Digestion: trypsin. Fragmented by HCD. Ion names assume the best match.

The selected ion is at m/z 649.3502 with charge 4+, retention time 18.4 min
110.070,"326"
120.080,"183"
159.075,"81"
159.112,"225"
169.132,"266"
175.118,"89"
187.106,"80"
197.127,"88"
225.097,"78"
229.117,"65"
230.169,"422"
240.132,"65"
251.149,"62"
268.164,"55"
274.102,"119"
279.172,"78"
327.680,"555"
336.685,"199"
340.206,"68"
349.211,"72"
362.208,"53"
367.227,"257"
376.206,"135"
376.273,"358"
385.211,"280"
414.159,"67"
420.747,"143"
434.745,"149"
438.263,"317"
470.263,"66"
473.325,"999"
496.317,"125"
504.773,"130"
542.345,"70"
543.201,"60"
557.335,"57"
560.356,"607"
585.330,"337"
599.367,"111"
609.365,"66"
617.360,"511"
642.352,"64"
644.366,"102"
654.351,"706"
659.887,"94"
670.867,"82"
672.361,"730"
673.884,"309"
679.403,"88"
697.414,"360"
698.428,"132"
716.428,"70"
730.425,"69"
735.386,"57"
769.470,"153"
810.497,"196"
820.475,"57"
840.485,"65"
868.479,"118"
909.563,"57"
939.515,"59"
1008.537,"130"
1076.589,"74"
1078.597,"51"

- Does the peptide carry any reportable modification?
  Yes. Reportable: a TMT 6/10/11-plex tag on the N-terminus and a TMT 6/10/11-plex tag on K21.

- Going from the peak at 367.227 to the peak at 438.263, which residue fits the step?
  Observed difference: 71.036. Matching residue: alanine (A). Residue mass: 71.037.

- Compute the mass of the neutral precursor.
  (m/z − 1.00728) × 4 = 2593.372 Da.

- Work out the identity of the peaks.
  376.273 → y_1
473.325 → y_2
560.356 → y_3
697.414 → y_4
349.211 → y_4^2
810.497 → y_5
909.563 → y_6
670.867 → y_11^2
735.386 → y_12^2
367.227 → b_1
438.263 → b_2
585.330 → b_3
672.361 → b_4
336.685 → b_4^2
385.211 → b_5^2
868.479 → b_6
434.745 → b_6^2
939.515 → b_7
470.263 → b_7^2
542.345 → y_3-18
679.403 → y_4-18
340.206 → y_4-18^2
1078.597 → y_8-17
654.351 → b_4-18
327.680 → b_4-18^2
376.206 → b_5-18^2
1008.537 → b_8-18
504.773 → b_8-18^2
557.335 → a_3
644.366 → a_4
840.485 → a_6
159.075 → AS internal
159.112 → SV-28 internal
169.132 → PV-28 internal
187.106 → SV internal
197.127 → PV internal
225.097 → HS internal
229.117 → VE internal
251.149 → LH internal
268.164 → PVA internal
274.102 → SGE internal
110.070 → imm. H
120.080 → imm. F
230.169 → cleaved tag

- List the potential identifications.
  1. (tmt)-HAFSPVASVESASGEVLHSPK(tmt) | almost certain

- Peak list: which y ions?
  y1, y2, y3, y4, y5, y6, y11 and y12.

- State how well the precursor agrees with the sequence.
  -7.3 ppm, based on a calculated m/z of 649.3549.